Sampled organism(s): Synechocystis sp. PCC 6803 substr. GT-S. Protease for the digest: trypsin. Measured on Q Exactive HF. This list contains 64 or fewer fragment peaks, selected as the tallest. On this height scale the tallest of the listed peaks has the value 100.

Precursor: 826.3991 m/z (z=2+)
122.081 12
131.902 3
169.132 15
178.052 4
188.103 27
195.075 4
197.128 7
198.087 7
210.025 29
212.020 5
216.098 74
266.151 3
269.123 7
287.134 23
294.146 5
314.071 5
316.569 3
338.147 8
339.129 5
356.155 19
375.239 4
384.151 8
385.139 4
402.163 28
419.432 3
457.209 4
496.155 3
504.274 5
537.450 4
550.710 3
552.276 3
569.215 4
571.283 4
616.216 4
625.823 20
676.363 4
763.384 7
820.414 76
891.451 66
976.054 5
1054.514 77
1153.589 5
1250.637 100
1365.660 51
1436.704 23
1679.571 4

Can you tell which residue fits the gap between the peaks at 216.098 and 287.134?
The spacing comes out at 71.036. That corresponds to alanine (A), residue mass 71.037.

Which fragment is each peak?
1250.637 y12, 1054.514 y10, 820.414 y8, 216.098 b2, 891.451 y9, 1365.660 y13, 402.163 b4, 188.103 a2, 287.134 b3, 1436.704 y14, 625.823 y12^2, 169.132 internal PV-CO, 384.151 b4-H2O, 763.384 y7, 198.087 b2-H2O, 269.123 b3-H2O, 197.128 internal PV, 1153.589 y11, 504.274 y4, 676.363 y6, 375.239 y3, 385.139 b4-NH3

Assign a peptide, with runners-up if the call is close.
  NTAS[Formyl]PVYAGSTAESLR: 0.90

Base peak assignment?
The peak at m/z 1250.637 is assigned to y12, which represents the last 12 residues (PVYAGSTAESLR), charge 1+.

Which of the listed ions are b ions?
b2, b3 and b4.